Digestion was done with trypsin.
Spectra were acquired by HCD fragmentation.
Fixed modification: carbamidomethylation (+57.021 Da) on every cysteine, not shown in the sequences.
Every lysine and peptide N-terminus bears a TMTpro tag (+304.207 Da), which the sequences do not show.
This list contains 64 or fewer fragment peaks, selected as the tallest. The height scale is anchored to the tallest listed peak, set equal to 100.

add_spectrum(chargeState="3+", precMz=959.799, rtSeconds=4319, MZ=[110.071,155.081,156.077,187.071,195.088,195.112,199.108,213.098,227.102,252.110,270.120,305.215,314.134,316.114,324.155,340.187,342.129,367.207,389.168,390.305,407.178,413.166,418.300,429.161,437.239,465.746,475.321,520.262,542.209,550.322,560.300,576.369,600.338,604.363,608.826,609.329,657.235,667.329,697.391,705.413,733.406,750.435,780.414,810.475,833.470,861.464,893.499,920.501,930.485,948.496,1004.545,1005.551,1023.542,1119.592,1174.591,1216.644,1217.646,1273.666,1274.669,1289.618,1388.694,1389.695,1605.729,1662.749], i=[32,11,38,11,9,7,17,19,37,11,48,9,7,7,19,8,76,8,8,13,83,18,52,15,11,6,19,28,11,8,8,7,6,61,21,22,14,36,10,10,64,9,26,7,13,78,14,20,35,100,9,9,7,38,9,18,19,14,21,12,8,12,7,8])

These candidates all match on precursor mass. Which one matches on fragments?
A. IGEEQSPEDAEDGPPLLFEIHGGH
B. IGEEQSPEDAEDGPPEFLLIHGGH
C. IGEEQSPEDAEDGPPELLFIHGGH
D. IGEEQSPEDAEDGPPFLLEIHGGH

C
How many b and y ions match? 19 for A, 20 for B, 22 for C and 19 for D.

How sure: 99%
Fragment annotation: [(948.496, "b6"), (407.178, "y4"), (861.464, "b5"), (342.129, "internal PED"), (733.406, "b4"), (604.363, "b3"), (418.300, "b1"), (270.120, "y3"), (156.077, "y1"), (1119.592, "y10"), (227.102, "internal PE"), (667.329, "y6"), (930.485, "b6-H2O"), (110.071, "Imm-H"), (520.262, "y5"), (780.414, "y7"), (609.329, "y11^2+i"), (1274.669, "y12+i"), (608.826, "y11^2"), (920.501, "a6"), (213.098, "y2"), (1217.646, "y11+i"), (324.155, "internal PPE"), (475.321, "b2"), (1216.644, "y11"), (413.166, "internal PEDA"), (199.108, "internal PE-CO"), (429.161, "internal SPED"), (893.499, "y8"), (1273.666, "y12"), (657.235, "internal PEDAED"), (833.470, "a5"), (390.305, "a1"), (1289.618, "b9"), (1389.695, "y13+i"), (437.239, "internal PPEL"), (155.081, "internal GP"), (187.071, "internal GE"), (542.209, "internal PEDAE"), (252.110, "y3-H2O"), (697.391, "internal PPELLF"), (705.413, "a4"), (305.215, "cleaved tag"), (195.088, "y2-H2O"), (1174.591, "b8"), (340.187, "internal PEL"), (389.168, "y4-H2O"), (560.300, "y10^2"), (550.322, "internal PPELL"), (1388.694, "y13"), (195.112, "internal PP"), (316.114, "internal GEE"), (576.369, "a3"), (314.134, "internal SPE"), (600.338, "internal PELLF")]